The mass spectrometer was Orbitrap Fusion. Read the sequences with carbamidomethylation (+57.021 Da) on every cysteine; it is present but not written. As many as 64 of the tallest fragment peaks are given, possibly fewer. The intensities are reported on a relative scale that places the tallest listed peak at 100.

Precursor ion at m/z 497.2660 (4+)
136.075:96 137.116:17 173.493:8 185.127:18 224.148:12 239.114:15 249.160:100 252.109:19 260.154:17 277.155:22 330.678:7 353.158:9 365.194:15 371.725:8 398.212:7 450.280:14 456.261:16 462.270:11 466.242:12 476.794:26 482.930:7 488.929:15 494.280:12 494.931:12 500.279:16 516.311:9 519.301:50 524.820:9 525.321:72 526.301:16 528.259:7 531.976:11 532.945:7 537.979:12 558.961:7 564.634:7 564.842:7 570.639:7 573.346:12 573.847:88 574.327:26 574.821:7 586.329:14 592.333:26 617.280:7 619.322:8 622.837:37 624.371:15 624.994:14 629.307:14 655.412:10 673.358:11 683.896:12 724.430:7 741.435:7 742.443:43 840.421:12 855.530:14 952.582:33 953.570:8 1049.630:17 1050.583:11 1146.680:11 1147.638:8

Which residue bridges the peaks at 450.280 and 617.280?
Measured gap 167.000 versus residue mass 166.998: a match to serine (S) with phosphorylation.

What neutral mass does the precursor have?
Neutral mass: 1985.035 Da; formula: (m/z − 1.00728) × 4.

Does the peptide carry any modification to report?
Yes. Present: a heavy SILAC label on K12, phosphorylation on S13, a heavy SILAC label on K14 and a heavy SILAC label on R16.

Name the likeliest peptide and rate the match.
LYINHTPPPLSK[Label:13C(6)15N(2)]S[Phospho]K[Label:13C(6)15N(2)]ER[Label:13C(6)15N(4)]
Posterior probability: 99%
Could also be: nothing close

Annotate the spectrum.
136.075 [Y immonium], 185.127 [y(1)], 224.148 [internal SK[Label:13C(6)15N(2)]], 239.114 [internal HT], 249.160 [a(2)], 252.109 [internal NH], 260.154 [y(4)-H3PO4++], 277.155 [b(2)], 353.158 [internal NHT], 365.194 [internal INH], 371.725 [y(6)-H3PO4++], 450.280 [y(3)], 466.242 [internal INHT], 476.794 [y(8)-H3PO4++], 494.931 [y(12)+++], 519.301 [y(4)-H3PO4], 525.321 [y(9)-H3PO4++], 528.259 [internal YINH], 532.945 [y(13)+++], 570.639 [y(14)+++], 573.847 [y(10)-H3PO4++], 617.280 [y(4)], 622.837 [y(10)++], 624.371 [y(11)-H3PO4++], 624.994 [y(15)+++], 655.412 [y(5)-H3PO4], 673.358 [y(11)++], 742.443 [y(6)-H3PO4], 840.421 [y(6)], 855.530 [y(7)-H3PO4], 952.582 [y(8)-H3PO4], 953.570 [y(8)-H3PO4 M+1], 1049.630 [y(9)-H3PO4], 1146.680 [y(10)-H3PO4]

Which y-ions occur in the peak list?
y1, y3, y4, y6, y10, y11, y12, y13, y14 and y15.

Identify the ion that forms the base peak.
mz=249.160; ion=a(2); description=the first 2 residues (LY), charge 1+, minus CO